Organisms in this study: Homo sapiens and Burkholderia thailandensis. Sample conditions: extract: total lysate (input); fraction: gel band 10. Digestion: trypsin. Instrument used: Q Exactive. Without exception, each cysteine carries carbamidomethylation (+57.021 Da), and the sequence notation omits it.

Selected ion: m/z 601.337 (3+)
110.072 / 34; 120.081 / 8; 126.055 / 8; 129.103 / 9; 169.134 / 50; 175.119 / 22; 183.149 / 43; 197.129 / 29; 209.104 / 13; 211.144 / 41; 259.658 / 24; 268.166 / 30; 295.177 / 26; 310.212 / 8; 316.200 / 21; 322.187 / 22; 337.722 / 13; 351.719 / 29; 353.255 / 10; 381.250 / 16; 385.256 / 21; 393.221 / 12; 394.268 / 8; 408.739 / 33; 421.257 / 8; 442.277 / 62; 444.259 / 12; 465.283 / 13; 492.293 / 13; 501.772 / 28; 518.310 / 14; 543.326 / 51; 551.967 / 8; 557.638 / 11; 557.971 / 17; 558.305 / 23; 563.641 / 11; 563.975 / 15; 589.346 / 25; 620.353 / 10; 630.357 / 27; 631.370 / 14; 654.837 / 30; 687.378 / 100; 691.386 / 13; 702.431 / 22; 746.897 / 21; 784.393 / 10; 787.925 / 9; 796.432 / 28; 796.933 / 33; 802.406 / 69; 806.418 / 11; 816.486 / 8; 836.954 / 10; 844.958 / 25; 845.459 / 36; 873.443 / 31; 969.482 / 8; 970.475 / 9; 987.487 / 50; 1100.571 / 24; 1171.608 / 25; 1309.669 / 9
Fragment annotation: 175.119 = y1 +R, 385.256 = y3 +PL, 442.277 = y4 +G, 543.326 = y5 +T, 630.357 = y6 +S, 687.378 = y7 +G, 802.406 = y8 +D, 873.443 = y9 +A, 987.487 = y10 +N, 1100.571 = y11 +L, 1171.608 = y12 +A, 654.837 = y13^2 +H, 746.897 = y15^2 +AI, 796.432 = y16^2 +V, 844.958 = y17^2 +P, 563.641 = y17^3, 211.144 = b2 +LP, 310.212 = b3 +V, 381.250 = b4 +A, 316.200 = b6^2 +IH, 702.431 = b7 +A, 351.719 = b7^2, 465.283 = b9^2 +LN, 784.393 = y8-18, 969.482 = y10-18, 787.925 = y16-17^2, 492.293 = b10-17^2, 183.149 = a2, 353.255 = a4, 169.134 = internal-PV-28, 197.129 = internal-PV, 209.104 = internal-HA, 268.166 = internal-PVA, 322.187 = internal-AIH, 421.257 = internal-VAIH, 518.310 = internal-PVAIH, 589.346 = internal-PVAIHA, 110.072 = immonium H, 563.975 = y17^3 isotope, 796.933 = y16^2 isotope, 845.459 = y17^2 isotope
Top hit: LPVAIHALNADGSTGPLR (prob. 99%)
PTMs: none
Chemical formula: C79H132N24O24
Bonds covered: 16 of 17
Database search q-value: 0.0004
Protein: beta-N-acetylhexosaminidase (C7S16_0294, A0AAW9CSZ7)
Protein positions: 673-690
Species: Burkholderia thailandensis
Measured neutral mass: 1800.989 Da
Order not shown by the fragments: P16-L17